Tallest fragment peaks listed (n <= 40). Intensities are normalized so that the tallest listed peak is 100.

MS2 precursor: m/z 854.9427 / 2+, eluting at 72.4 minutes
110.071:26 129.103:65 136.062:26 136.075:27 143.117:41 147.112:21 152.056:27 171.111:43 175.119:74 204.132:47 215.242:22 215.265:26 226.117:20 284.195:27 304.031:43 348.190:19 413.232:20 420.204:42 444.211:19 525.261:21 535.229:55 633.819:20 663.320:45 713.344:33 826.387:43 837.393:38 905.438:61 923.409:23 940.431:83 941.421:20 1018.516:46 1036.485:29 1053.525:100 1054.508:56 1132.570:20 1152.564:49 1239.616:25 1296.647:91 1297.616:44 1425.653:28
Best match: IGIEGSVLNYKDSEGK [99%]
Theoretical neutral mass: 1707.8679 Da; Precursor mass error: +1.7 ppm; Share of listed intensity explained: 60%; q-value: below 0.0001; Protein: Acetate kinase (ackA, A0AAI8MPH9); Location: 34-49; Taxon: Helicobacter cinaedi
Annotation:
110.071 26 none
129.103 65 y1-H2O
136.062 26 none
136.075 27 Imm-Y
143.117 41 a2
147.112 21 y1
152.056 27 none
171.111 43 b2
175.119 74 none
204.132 47 y2
215.242 22 none
215.265 26 none
226.117 20 none
284.195 27 b3
304.031 43 none
348.190 19 none
413.232 20 b4
420.204 42 y4
444.211 19 none
525.261 21 none
535.229 55 y5
633.819 20 none
663.320 45 y6
713.344 33 y13^2
826.387 43 y7
837.393 38 none
905.438 61 none
923.409 23 y8-NH3
940.431 83 y8
941.421 20 none
1018.516 46 none
1036.485 29 y9-NH3
1053.525 100 y9
1054.508 56 none
1132.570 20 none
1152.564 49 y10
1239.616 25 y11
1296.647 91 y12
1297.616 44 none
1425.653 28 y13

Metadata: Sample origin: Helicobacter cinaedi CCUG 18818 = ATCC BAA-847. Enzymatic digestion was performed using trypsin. The instrument was Q Exactive HF.